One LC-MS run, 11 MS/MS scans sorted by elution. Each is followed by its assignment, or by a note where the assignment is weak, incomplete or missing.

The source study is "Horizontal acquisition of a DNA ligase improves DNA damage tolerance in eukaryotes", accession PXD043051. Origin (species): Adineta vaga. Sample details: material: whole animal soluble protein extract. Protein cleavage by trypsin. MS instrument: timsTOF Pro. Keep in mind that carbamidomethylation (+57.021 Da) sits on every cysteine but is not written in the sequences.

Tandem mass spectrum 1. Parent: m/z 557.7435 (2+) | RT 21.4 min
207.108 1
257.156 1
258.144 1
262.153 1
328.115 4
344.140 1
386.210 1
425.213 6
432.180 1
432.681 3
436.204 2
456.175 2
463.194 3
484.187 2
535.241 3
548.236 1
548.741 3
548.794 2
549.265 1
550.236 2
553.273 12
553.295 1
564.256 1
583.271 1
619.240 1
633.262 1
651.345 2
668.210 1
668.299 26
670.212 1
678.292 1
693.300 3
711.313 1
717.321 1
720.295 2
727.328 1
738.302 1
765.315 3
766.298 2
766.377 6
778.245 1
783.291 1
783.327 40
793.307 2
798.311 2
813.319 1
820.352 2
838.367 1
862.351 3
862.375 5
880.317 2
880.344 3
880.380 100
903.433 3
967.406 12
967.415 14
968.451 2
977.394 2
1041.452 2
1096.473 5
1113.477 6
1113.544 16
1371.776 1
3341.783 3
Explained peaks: 262.153 -> y2 +SR | 425.213 -> y3 +Y | 553.273 -> y4 +Q | 668.299 -> y5 +D | 783.327 -> y6 +D | 880.380 -> y7 +P | 967.415 -> y8 +S | 765.315 -> y6-H2O | 766.298 -> y6-NH3 | 862.375 -> y7-H2O | 432.180 -> y7-NH3^2 | 548.741 -> precursor-H2O^2 | 328.115 -> internal-PDD | 456.175 -> internal-PDDQ | 619.240 -> internal-PDDQY
Peptide candidates:
  FSPDDQYSR (99%)
Elemental formula: C48H67N13O18; Mass error: -0.2 ppm; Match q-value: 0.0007

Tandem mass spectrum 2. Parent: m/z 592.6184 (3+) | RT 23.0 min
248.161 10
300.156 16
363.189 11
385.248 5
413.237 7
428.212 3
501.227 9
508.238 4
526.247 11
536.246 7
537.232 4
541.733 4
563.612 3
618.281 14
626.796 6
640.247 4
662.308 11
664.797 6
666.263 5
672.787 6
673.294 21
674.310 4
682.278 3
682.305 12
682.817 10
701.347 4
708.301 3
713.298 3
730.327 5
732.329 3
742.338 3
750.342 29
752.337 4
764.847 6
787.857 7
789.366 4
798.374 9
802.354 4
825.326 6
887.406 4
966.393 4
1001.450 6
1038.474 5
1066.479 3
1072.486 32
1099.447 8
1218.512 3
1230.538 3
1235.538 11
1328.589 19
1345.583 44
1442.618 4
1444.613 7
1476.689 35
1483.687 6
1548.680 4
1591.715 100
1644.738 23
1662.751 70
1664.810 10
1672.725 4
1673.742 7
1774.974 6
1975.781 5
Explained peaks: 248.161 -> y2 +TK | 363.189 -> y3 +D | 526.247 -> y4 +Y | 750.342 -> y6 +SH | 887.406 -> y7 +H | 1001.450 -> y8 +N | 501.227 -> y8^2 | 1072.486 -> y9 +A | 1235.538 -> y10 +Y | 618.281 -> y10^2 | 682.305 -> y11^2 +Q | 1476.689 -> y12 +L | 1591.715 -> y13 +D | 1662.751 -> y14 +A | 300.156 -> b3 +LAD | 413.237 -> b4 +L | 764.847 -> b13^2 | 508.238 -> y4-H2O | 732.329 -> y6-H2O | 1218.512 -> y10-NH3 | 1345.583 -> y11-H2O | 673.294 -> y11-H2O^2 | 730.327 -> y12-NH3^2 | 787.857 -> y13-NH3^2 | 1644.738 -> y14-H2O | 385.248 -> a4 | 428.212 -> internal-ADLQ
Peptide candidates:
  LADLQYANHSHYDTK (99%)
Elemental formula: C78H114N22O26; Mass error: +3.3 ppm; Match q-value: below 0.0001

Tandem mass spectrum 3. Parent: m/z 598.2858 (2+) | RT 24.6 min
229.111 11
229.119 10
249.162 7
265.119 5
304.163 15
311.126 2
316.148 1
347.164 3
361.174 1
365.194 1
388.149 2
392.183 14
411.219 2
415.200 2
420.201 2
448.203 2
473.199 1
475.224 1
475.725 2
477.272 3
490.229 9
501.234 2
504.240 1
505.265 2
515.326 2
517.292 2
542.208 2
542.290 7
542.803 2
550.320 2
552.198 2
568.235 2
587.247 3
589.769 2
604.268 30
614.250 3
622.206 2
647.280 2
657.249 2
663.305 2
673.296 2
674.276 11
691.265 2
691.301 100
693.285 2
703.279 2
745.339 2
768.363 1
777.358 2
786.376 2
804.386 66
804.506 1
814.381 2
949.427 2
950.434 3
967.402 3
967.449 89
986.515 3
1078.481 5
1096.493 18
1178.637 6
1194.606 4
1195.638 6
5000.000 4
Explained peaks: 304.163 -> y2 +ER | 490.229 -> y4 +AD | 604.268 -> y5 +N | 691.301 -> y6 +S | 804.386 -> y7 +L | 967.449 -> y8 +Y | 1096.493 -> y9 +E | 229.119 -> b2 +VE | 392.183 -> b3 +Y | 505.265 -> b4 +L | 473.199 -> y4-NH3 | 587.247 -> y5-NH3 | 673.296 -> y6-H2O | 674.276 -> y6-NH3 | 786.376 -> y7-H2O | 475.224 -> y8-H2O^2 | 1078.481 -> y9-H2O | 477.272 -> a4 | 589.769 -> precursor-NH3^2 | 388.149 -> internal-SNAD
Peptide candidates:
  VEYLSNADER (99%)
Elemental formula: C50H78N14O20; Mass error: +4.5 ppm; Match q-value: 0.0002

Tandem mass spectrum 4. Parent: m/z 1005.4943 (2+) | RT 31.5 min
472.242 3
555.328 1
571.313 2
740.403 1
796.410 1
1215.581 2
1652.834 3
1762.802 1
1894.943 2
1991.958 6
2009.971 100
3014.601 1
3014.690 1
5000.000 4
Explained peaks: 555.328 -> y5 | 740.403 -> y7 +GQ | 1215.581 -> y12 | 1894.943 -> y19 | 472.242 -> b5 | 571.313 -> b6 +V | 1762.802 -> b18 | 2009.971 -> precursor
Peptide candidates:
  DGSVLVSHGGTEMGQGLHTK (90%)
Elemental formula: C83H136N26O30S; Mass error: +5.2 ppm; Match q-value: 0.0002

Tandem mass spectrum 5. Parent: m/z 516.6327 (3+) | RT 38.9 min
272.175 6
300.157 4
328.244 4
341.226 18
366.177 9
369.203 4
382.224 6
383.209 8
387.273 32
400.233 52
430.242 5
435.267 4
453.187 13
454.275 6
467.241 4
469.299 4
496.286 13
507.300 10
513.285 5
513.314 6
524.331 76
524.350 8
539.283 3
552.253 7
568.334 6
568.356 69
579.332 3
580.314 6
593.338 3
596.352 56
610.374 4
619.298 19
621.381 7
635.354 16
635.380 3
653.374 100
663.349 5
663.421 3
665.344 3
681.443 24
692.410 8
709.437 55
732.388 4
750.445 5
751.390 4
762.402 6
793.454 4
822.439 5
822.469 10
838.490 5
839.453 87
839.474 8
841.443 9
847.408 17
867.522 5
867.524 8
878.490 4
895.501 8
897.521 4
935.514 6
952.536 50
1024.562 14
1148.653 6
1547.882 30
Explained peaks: 387.273 -> y3 +VLR | 524.331 -> y4 +H | 653.374 -> y5 +E | 839.453 -> y6 +W | 952.536 -> y7 +L | 1148.653 -> y9 +PV | 400.233 -> b3 +RKD | 596.352 -> b5 +PV | 709.437 -> b6 +L | 1024.562 -> b8 +WE | 507.300 -> y4-NH3 | 935.514 -> y7-NH3 | 382.224 -> b3-H2O | 579.332 -> b5-NH3 | 692.410 -> b6-NH3 | 878.490 -> b7-NH3 | 568.356 -> a5 | 681.443 -> a6 | 1547.882 -> precursor | 366.177 -> internal-EHV | 453.187 -> internal-WEH | 552.253 -> internal-WEHV
Peptide candidates:
  RKDPVLWEHVLR (99%)
Elemental formula: C71H114N22O17; Mass error: +2.0 ppm; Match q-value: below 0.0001

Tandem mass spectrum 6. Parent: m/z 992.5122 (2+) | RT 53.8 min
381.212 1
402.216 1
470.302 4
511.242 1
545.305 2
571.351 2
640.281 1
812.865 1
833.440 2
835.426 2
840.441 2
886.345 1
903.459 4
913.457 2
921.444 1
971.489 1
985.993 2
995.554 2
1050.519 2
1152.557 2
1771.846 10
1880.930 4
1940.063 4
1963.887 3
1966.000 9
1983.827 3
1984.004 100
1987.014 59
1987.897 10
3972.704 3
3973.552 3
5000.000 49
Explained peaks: 545.305 -> y4 | 903.459 -> y7 +EQT | 1050.519 -> y8 +F | 1771.846 -> y14 | 470.302 -> b4 | 571.351 -> b5 +T | 833.440 -> b7 +FD | 1984.004 -> precursor
Peptide candidates:
  VLKETFDTFEQTQLER (90%)
Elemental formula: C88H138N22O30; Mass error: +7.5 ppm; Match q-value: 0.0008

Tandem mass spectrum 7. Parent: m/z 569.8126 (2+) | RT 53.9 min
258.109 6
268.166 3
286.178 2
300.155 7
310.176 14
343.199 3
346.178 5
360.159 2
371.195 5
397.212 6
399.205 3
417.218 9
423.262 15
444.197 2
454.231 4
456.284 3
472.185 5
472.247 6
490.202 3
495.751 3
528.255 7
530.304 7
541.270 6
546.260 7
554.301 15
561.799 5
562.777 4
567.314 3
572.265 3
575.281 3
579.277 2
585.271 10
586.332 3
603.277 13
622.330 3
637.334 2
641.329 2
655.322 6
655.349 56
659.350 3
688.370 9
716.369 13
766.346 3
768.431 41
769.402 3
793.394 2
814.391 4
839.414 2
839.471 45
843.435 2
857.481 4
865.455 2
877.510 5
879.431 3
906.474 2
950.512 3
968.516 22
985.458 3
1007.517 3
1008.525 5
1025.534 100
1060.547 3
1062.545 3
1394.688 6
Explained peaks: 310.176 -> y2 +YK | 423.262 -> y3 +I | 554.301 -> y4 +M | 655.349 -> y5 +T | 768.431 -> y6 +I | 839.471 -> y7 +A | 968.516 -> y8 +E | 1025.534 -> y9 +G | 300.155 -> b3 +IGE | 371.195 -> b4 +A | 716.369 -> b7 +ITM | 637.334 -> y5-H2O | 950.512 -> y8-H2O | 1007.517 -> y9-H2O | 1008.525 -> y9-NH3 | 567.314 -> b6-H2O | 343.199 -> a4 | 688.370 -> a7 | 258.109 -> internal-GEA | 268.166 -> internal-AIT-H2O | 286.178 -> internal-AIT | 346.178 -> internal-ITM | 417.218 -> internal-AITM
Peptide candidates:
  IGEAITMIYK (99%)
Elemental formula: C52H87N11O15S; Mass error: +0.2 ppm; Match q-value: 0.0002

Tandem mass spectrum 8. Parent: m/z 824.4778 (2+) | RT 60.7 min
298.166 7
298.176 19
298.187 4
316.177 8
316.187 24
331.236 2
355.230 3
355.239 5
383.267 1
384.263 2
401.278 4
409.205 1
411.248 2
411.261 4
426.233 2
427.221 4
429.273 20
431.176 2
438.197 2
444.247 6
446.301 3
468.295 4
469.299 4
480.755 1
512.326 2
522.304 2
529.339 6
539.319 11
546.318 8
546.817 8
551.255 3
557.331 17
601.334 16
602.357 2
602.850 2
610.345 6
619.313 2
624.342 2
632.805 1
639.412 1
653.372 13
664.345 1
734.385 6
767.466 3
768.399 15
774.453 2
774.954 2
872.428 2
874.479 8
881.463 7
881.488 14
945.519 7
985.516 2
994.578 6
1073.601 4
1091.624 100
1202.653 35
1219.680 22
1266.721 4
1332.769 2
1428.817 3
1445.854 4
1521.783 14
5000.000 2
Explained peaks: 331.236 -> y3 +LAK | 468.295 -> y4 +H | 653.372 -> y6 +NA | 768.399 -> y7 +D | 881.488 -> y8 +I | 994.578 -> y9 +L | 1091.624 -> y10 +P | 546.318 -> y10^2 | 1219.680 -> y11 +Q | 610.345 -> y11^2 | 1332.769 -> y12 +I | 1445.854 -> y13 +L | 316.187 -> b3 +TTL | 429.273 -> b4 +I | 557.331 -> b5 +Q | 767.466 -> b7 +PL | 522.304 -> y5-NH3 | 1073.601 -> y10-H2O | 1202.653 -> y11-NH3 | 601.334 -> y11-H2O^2 | 1428.817 -> y13-NH3 | 298.176 -> b3-H2O | 411.261 -> b4-H2O | 401.278 -> a4 | 529.339 -> a5 | 546.817 -> y10^2 isotope
Peptide candidates:
  TTLIQPLIDNAHLAK (99%)
Elemental formula: C74H126N20O22; Mass error: +3.3 ppm; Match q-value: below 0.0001

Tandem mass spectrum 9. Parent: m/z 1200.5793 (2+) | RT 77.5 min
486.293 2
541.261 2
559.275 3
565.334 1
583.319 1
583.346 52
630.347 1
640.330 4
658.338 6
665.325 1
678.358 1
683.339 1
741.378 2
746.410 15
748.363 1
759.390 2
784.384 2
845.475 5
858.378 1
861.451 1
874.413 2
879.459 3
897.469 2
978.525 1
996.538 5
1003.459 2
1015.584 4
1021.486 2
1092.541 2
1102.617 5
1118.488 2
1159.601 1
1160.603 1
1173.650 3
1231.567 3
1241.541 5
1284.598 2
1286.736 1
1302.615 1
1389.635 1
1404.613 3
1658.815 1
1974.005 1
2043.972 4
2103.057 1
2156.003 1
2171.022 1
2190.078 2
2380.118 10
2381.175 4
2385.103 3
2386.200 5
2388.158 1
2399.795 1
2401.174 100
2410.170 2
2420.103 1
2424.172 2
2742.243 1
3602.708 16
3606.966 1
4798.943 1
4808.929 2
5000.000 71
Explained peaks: 1241.541 -> y10 | 1404.613 -> y11 +Y | 2043.972 -> y18 | 683.339 -> b7 | 784.384 -> b8 +T | 897.469 -> b9 +L | 996.538 -> b10 +V | 1159.601 -> b11 +Y | 665.325 -> b7-H2O | 879.459 -> b9-H2O | 978.525 -> b10-H2O | 1160.603 -> b11 isotope
Peptide candidates:
  EINPASATLVYPCMGIM[Oxidation]QFNK (45%)
  EINPASATLVYPCM[Oxidation]GIMQFNK (40%)
Too few site-determining ions to place the modification firmly.
Probably co-isolated: VQNCLNEFTSLANTQFIENR, 2+, precursor 1199.58. Ions: 678.358 -> y5 | 858.378 -> b7 | 1092.541 -> y9 | 2171.022 -> y18

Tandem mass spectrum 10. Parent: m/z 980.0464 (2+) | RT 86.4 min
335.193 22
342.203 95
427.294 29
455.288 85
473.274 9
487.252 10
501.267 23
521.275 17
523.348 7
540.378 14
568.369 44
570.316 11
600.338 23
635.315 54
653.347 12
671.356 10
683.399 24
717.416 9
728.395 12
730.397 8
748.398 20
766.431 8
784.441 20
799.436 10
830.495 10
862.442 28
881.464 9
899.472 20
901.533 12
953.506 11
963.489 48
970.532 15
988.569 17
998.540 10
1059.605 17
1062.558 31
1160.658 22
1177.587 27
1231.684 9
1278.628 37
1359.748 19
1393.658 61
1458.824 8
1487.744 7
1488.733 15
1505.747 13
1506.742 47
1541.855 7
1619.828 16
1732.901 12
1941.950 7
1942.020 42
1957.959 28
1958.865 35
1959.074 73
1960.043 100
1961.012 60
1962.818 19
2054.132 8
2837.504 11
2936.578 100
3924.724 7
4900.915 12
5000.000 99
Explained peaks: 717.416 -> y6 | 830.495 -> y7 +L | 901.533 -> y8 +A | 988.569 -> y9 +S | 1059.605 -> y10 +A | 1160.658 -> y11 +T | 1231.684 -> y12 +A | 1359.748 -> y13 +Q | 1458.824 -> y14 +V | 501.267 -> b5 | 600.338 -> b6 +V | 728.395 -> b7 +Q | 799.436 -> b8 +A | 953.506 -> b10-H2O | 473.274 -> a5 | 1959.074 -> precursor
Peptide candidates:
  LSSNVVQATASALQDLTIK (90%)
Elemental formula: C84H147N23O30; Mass error: +5.0 ppm; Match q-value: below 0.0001

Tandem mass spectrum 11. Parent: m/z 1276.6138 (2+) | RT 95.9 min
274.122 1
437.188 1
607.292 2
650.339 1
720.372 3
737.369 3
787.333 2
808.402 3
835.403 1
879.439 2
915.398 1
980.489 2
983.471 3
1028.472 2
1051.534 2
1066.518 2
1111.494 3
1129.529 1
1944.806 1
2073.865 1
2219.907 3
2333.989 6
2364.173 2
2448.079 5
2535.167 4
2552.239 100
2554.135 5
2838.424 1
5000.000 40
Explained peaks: 1066.518 -> y8 | 787.333 -> b7 | 915.398 -> b9 +GA | 1028.472 -> b10 +I | 1129.529 -> b11 +T | 2552.239 -> precursor
Peptide candidates:
  GPNNEQFGAITFPLPMNYLICR (60%)